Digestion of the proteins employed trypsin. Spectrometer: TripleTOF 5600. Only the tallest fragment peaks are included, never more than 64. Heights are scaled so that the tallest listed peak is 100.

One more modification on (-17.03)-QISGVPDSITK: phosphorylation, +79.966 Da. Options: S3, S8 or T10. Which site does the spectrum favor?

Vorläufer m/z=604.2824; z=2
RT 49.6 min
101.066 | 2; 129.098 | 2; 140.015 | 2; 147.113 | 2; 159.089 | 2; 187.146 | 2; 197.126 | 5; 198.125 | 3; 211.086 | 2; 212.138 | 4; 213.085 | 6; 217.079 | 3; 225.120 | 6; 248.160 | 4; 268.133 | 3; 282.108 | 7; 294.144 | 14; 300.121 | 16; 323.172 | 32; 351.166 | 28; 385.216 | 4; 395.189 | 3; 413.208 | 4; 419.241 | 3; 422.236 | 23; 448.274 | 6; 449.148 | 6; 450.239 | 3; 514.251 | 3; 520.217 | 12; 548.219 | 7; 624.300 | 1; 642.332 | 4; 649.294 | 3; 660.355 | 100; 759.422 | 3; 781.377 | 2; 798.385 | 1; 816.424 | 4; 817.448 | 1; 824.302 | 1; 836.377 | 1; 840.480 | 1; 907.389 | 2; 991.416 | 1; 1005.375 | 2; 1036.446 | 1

b(4) at 449.148, b(5) at 548.219 and y(6) at 660.355 can be matched with the modification on S3, but not with it on S8. Take b(4) at 449.148, b(5) at 548.219 and y(6) at 660.355: this evidence fits S3 and not T10. The site is S3, and the peptide is written (-17.03)-QIS(+79.97)GVPDSITK.

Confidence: 99%
Peak identities:
* 147.113 = y(1)
* 197.126 = a(2)
* 213.085 = int(PD)
* 225.120 = b(2)
* 248.160 = y(2)
* 282.108 = int(PDS-H2O)
* 294.144 = b(3)-H3PO4
* 300.121 = int(PDS)
* 351.166 = b(4)-H3PO4
* 448.274 = y(4)
* 449.148 = b(4)
* 450.239 = b(5)-H3PO4
* 514.251 = int(PDSIT)
* 520.217 = a(5)
* 548.219 = b(5)
* 660.355 = y(6)
* 759.422 = y(7)